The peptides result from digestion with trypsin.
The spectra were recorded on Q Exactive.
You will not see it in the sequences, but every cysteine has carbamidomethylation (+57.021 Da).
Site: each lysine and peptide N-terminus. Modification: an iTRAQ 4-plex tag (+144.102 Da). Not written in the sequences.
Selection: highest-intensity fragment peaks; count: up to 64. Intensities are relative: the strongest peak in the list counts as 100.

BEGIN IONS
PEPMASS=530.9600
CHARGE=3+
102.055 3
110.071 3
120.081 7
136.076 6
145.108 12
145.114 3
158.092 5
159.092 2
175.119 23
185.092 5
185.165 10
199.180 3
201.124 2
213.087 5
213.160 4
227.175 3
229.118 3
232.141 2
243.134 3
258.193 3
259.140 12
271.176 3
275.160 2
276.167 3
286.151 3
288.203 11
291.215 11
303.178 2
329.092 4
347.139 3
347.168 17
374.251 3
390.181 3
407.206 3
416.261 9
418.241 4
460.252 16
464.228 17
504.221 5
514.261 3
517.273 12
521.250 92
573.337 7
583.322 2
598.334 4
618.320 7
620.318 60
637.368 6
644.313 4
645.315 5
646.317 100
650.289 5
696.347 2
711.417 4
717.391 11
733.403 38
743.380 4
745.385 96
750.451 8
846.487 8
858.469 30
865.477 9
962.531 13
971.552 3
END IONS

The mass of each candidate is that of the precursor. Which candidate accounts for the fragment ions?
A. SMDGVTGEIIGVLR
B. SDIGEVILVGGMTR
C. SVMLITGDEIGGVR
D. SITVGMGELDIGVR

B. For the b and y ions, the match counts are 3 for A, 16 for B, 4 for C and 4 for D.

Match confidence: high
Assigned peaks:
175.119	y1
276.167	y2
407.206	y3
464.228	y4
521.250	y5
620.318	y6
733.403	y7
846.487	y8
232.141	b1
347.168	b2
460.252	b3
517.273	b4
646.317	b5
745.385	b6
858.469	b7
971.552	b8
158.092	y1-NH3
259.140	y2-NH3
390.181	y3-NH3
504.221	y5-NH3
618.320	a5
717.391	a6
185.165	internal VI-CO
199.180	internal IL-CO
201.124	internal DI-CO
213.160	internal VI
227.175	internal IL
229.118	internal DI
347.139	internal GGMT
102.055	immonium E
145.108	intact tag